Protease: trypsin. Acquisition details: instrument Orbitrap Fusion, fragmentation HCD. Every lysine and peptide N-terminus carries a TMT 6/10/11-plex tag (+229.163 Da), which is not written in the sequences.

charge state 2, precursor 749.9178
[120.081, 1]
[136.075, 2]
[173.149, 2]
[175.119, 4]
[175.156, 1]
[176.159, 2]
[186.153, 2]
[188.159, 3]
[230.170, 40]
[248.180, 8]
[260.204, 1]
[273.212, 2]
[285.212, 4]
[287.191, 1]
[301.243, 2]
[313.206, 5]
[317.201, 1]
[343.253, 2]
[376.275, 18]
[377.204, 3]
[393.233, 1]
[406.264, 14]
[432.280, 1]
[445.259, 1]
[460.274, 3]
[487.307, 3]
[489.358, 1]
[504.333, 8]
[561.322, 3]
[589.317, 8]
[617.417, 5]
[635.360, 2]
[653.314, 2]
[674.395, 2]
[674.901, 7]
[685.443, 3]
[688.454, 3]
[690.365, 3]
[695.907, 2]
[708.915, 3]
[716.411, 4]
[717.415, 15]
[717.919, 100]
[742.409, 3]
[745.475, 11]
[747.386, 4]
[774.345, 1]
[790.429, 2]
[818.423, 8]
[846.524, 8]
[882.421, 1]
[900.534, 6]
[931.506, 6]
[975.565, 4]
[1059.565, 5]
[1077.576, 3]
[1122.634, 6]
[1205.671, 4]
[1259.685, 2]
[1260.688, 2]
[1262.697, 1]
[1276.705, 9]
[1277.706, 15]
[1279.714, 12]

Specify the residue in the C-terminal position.
That is lysine (K).

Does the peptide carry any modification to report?
Yes. On the peptide: oxidation on M1.

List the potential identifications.
  M[Oxidation]FETGALQK (confidence 0.99)

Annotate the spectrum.
717.92: parent-CH4SO^2
230.17: intact tag
376.28: y1
745.48: y5
846.52: y6
504.33: y2
818.42: b6-CH4SO
589.32: b3-CH4SO
1122.63: y8
931.51: b7-CH4SO
617.42: y3
1059.57: b8-CH4SO
747.39: b5-CH4SO
975.57: y7
690.37: b4-CH4SO
460.27: b2-CH4SO
377.20: b1
688.45: y4
487.31: y2-NH3
653.31: b3
882.42: b6
120.08: Imm-F